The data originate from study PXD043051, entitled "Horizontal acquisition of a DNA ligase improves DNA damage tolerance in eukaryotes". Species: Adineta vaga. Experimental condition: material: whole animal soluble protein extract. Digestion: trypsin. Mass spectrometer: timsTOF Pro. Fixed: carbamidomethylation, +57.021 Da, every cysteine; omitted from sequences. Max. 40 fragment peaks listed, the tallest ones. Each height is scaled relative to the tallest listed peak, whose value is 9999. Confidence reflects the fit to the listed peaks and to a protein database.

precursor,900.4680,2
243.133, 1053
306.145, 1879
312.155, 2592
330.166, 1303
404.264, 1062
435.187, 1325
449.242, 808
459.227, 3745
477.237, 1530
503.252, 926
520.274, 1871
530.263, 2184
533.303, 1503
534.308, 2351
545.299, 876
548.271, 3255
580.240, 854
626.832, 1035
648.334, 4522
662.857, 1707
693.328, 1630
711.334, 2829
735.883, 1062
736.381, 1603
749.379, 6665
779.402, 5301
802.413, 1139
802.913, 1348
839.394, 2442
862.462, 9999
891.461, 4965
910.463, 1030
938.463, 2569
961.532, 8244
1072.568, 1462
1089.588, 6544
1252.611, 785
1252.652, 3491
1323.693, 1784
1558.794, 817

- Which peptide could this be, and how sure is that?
  EISFAYQVLTDETKR - 0.99

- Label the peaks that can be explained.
  - 243.13: b2
- 306.15: internal SFA
- 312.16: b3-H2O
- 330.17: b3
- 404.26: y3
- 449.24: a4
- 459.23: b4-H2O
- 477.24: b4
- 520.27: a5
- 530.26: b5-H2O
- 533.30: y4
- 545.30: y9 2+
- 548.27: b5
- 626.83: y10 2+
- 648.33: y5
- 693.33: b6-H2O
- 711.33: b6
- 735.88: y12 2+
- 736.38: y12 2+ iso1
- 749.38: y6
- 779.40: y13 2+
- 839.39: b7
- 862.46: y7
- 891.46: parent-H2O 2+
- 910.46: a8
- 938.46: b8
- 961.53: y8
- 1072.57: y9-NH3
- 1089.59: y9
- 1252.65: y10
- 1323.69: y11